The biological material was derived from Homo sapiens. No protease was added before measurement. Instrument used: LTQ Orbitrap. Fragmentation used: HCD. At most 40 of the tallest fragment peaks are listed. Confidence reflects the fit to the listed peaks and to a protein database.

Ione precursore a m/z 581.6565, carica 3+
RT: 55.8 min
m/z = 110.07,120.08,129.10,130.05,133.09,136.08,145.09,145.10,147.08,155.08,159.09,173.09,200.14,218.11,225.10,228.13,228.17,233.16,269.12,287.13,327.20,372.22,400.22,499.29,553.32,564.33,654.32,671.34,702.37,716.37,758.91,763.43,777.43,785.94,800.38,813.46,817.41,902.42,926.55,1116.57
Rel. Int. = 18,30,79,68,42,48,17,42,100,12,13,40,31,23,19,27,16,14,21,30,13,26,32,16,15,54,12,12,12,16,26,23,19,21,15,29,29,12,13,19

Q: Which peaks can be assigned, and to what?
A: 147.08 [y1] | 130.05 [y1-NH3] | 145.10 [a2] | 173.09 [b2] | 400.22 [b4] | 200.14 [internal NI-CO] | 287.13 [b3] | 817.41 [y7] | 813.46 [b7] | 228.13 [internal NI] | 372.22 [a4] | 763.43 [b13²⁺] | 218.11 [y2] | 785.94 [y13²⁺] | 269.12 [b3-H2O] | 1116.57 [y9] | 777.43 [y13-NH3²⁺] | 499.29 [b5] | 228.17 [internal VK] | 716.37 [y6] | 800.38 [y7-NH3] | 159.09 [immonium W] | 926.55 [b8] | 327.20 [internal NIV] | 155.08 [b2-H2O]

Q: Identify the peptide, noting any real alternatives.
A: ATNIVKWITKQQNAQ, almost certain, 99%

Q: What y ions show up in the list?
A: y1, y2, y6, y7, y9 and y13.